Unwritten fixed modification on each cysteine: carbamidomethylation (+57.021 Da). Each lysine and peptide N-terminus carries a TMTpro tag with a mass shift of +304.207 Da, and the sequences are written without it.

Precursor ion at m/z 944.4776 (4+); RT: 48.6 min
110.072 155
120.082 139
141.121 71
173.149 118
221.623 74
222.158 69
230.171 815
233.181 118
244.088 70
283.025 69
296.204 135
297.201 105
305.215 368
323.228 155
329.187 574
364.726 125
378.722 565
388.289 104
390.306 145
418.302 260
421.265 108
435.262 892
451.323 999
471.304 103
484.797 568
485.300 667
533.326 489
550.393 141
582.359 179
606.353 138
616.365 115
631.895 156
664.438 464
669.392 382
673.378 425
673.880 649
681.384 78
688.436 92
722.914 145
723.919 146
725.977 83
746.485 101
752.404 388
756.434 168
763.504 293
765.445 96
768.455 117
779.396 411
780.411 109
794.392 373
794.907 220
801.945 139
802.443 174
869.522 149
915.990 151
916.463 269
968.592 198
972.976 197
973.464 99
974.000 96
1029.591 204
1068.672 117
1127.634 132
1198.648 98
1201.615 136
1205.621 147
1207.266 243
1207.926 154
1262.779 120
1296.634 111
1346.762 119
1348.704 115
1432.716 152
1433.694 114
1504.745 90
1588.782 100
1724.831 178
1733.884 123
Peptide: IDMDKYEVIDIEDGRDDDFNVSMK
Conf.: 0.90
Modifications: only the fixed ones
Theoretical neutral mass: 3773.8950 Da
Precursor error: -3.6 ppm
Matched intensity: 31%
Cleavages seen: 13 of 23
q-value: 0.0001
Protein match: Rho guanine nucleotide exchange factor 9 (Arhgef9, Q3UTH8)
Position in protein: 366-389
Species: Mus musculus
Measured neutral mass: 3773.881 Da
Residues whose order the peaks leave open: M3-D4, Y6-E7, I9-D10, I11-D13, G14-D18, F19-N20
Peak labels: 451.32 [y1], 582.36 [y2], 669.39 [y3], 768.46 [y4], 1029.59 [y6], 794.39 [y11++], 972.98 [y14++], 418.30 [b1], 533.33 [b2], 779.40 [b4], 606.35 [b5++], 752.40 [b7++], 801.95 [b8++], 915.99 [b10++], 1588.78 [b22-NH3++], 390.31 [a1], 120.08 [immonium F], 305.22 [whole tag], 802.44 [b8++ M+1]
Further peaks fit a co-eluting peptide: GTHGVIVVYDVTSAESFVNVK/3 at m/z 943.86, with 550.39 [y2], 756.43 [b5], 763.50 [y4], 869.52 [b6], 968.59 [b7]

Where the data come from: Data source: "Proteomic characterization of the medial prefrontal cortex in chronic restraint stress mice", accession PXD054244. The sample was obtained from Mus musculus. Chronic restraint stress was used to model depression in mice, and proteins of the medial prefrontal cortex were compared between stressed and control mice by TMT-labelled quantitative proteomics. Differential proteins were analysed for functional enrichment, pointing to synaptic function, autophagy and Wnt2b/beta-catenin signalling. Digest: trypsin. The instrument was Orbitrap Fusion Lumos.